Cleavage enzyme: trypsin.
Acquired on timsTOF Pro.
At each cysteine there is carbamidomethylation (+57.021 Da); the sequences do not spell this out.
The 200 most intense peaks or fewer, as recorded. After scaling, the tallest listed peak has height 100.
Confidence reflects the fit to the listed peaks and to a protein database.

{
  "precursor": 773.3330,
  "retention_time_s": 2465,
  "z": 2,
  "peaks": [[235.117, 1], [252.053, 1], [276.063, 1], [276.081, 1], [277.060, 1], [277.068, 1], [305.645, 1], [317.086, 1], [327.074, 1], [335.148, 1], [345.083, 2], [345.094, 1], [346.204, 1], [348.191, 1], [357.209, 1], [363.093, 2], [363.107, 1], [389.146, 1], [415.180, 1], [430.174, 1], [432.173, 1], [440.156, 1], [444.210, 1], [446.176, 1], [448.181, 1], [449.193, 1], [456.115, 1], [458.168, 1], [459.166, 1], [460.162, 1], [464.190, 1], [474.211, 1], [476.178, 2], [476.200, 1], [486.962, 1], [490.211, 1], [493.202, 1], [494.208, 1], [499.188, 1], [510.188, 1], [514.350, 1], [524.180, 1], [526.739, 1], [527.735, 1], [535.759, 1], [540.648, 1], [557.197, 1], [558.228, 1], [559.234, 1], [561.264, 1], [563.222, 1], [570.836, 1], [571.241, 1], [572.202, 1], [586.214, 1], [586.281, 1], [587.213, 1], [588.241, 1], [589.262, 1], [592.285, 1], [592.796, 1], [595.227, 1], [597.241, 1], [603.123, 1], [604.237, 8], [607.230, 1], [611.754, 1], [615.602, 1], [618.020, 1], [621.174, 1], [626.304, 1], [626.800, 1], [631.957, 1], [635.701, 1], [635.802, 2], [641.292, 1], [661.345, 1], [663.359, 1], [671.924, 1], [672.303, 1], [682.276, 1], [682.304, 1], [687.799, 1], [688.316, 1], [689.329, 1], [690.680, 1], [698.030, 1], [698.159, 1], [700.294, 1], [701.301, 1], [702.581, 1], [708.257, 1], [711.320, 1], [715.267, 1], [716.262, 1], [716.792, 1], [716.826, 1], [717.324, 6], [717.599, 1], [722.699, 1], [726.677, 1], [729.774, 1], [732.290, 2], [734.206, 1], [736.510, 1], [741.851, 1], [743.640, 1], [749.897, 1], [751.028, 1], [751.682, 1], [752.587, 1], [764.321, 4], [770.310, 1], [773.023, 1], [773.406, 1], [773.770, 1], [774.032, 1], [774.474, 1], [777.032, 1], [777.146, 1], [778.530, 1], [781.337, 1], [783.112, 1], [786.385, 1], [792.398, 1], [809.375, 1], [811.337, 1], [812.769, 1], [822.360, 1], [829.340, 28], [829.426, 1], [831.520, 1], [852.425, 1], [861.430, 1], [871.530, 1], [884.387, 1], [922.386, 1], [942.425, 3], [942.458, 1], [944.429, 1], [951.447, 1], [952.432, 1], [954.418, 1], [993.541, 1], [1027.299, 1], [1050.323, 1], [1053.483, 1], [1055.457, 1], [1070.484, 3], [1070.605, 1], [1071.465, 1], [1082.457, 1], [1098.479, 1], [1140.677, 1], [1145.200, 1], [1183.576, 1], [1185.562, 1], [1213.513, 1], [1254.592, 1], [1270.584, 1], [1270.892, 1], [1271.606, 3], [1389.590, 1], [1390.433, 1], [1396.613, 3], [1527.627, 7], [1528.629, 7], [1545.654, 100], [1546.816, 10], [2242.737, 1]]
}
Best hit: CDSLQIPHMECR (confident)
Modified residues: only the fixed ones
Chemical formula: C61H100N20O21S3
Precursor neutral mass: 1544.651 Da
Ions assigned: 335.148 y2, 464.190 y3, 595.227 y4, 732.290 y5, 829.340 y6, 942.425 y7, 1070.484 y8, 1183.576 y9, 592.285 y9^2+, 635.802 y10^2+, 276.063 b2, 363.093 b3, 476.178 b4, 604.237 b5, 717.324 b6, 446.176 y3-H2O, 715.267 y5-NH3, 811.337 y6-H2O, 526.739 y8-H2O^2+, 626.800 y10-H2O^2+, 345.083 b3-H2O, 458.168 b4-H2O, 700.294 b6-NH3, 448.181 a4, 689.329 a6, 764.321 parent-H2O^2+, 1545.654 parent, 444.210 DSLQ internal, 701.301 b6-NH3 iso1